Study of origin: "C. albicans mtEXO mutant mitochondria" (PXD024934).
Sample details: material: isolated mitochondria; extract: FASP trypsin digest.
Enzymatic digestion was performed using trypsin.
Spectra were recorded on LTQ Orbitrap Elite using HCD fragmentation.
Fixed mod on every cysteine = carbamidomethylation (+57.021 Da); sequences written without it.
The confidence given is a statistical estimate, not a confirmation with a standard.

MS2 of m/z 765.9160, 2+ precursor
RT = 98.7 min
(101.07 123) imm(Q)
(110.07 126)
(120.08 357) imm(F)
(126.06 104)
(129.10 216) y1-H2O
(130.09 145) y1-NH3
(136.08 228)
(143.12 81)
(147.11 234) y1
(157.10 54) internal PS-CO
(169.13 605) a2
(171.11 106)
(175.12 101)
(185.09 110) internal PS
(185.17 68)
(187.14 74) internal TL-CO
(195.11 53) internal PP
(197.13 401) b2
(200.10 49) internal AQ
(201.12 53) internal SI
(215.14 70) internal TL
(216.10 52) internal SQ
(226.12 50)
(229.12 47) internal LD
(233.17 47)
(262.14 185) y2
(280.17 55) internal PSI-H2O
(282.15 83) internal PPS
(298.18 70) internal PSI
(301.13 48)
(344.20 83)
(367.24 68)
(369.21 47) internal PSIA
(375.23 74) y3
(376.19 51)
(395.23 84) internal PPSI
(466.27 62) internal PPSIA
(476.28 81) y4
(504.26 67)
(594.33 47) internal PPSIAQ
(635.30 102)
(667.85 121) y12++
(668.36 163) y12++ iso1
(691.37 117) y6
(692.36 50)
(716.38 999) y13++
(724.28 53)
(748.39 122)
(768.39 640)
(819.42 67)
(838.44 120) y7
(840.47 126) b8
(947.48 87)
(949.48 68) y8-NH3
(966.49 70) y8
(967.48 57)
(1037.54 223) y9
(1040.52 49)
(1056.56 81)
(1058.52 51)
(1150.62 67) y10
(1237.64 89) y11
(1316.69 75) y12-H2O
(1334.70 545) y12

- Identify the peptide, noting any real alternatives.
  VPPSIAQFSQTLDK (99%)

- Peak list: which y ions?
  y1, y2, y3, y4, y6, y7, y8, y9, y10, y11, y12 and y13.

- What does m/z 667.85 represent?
  The ion y12++ gives the peak at m/z 667.85; it corresponds to the last 12 residues (PSIAQFSQTLDK), charge 2+.